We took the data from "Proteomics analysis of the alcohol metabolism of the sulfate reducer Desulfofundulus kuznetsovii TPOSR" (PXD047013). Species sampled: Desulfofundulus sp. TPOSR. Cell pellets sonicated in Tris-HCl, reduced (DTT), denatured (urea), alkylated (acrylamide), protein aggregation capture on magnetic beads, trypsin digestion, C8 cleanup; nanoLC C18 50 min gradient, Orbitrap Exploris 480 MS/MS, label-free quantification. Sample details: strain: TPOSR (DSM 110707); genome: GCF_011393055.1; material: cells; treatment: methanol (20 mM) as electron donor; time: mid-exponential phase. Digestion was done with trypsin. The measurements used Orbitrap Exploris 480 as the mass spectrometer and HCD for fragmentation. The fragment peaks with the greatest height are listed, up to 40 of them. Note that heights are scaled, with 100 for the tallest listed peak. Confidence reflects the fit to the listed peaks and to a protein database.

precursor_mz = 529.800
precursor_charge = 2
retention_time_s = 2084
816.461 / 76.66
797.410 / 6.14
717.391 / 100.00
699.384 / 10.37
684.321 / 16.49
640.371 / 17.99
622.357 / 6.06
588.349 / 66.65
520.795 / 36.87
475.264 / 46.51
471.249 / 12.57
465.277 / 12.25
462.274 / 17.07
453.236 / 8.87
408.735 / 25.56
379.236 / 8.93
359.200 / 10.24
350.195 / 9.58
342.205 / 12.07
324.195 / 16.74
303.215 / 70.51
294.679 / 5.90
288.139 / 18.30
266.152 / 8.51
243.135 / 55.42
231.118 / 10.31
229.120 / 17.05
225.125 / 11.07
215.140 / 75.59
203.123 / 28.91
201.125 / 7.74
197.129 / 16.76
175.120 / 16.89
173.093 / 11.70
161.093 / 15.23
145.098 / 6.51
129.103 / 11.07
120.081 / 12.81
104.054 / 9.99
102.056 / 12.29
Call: ELVELGDKR (confidence 99%)
Molecular formula: C45H79N13O16
Theoretical neutral mass: 1057.5768 Da
Matched intensity: 76%
Backbone bonds with an ion: 7 of 8
Protein match: ABC-2 type transport system ATP-binding protein (SAMN02745219_00204, A0A1M6AMH7)
Specificity: one end was not made by the enzyme
Residues whose order the peaks leave open: G6-D7
Matched peaks: 102.056 a1, 175.120 y1, 201.125 internal VE-CO, 215.140 a2, 225.125 b2-H2O, 229.120 internal VE, 243.135 b2, 294.679 y5^2, 303.215 y2, 324.195 b3-H2O, 342.205 b3, 350.195 y6-H2O^2, 359.200 y6^2, 408.735 y7^2, 453.236 b4-H2O, 465.277 y8^2, 471.249 b4, 475.264 y4, 520.795 precursor-H2O^2, 588.349 y5, 699.384 y6-H2O, 717.391 y6, 816.461 y7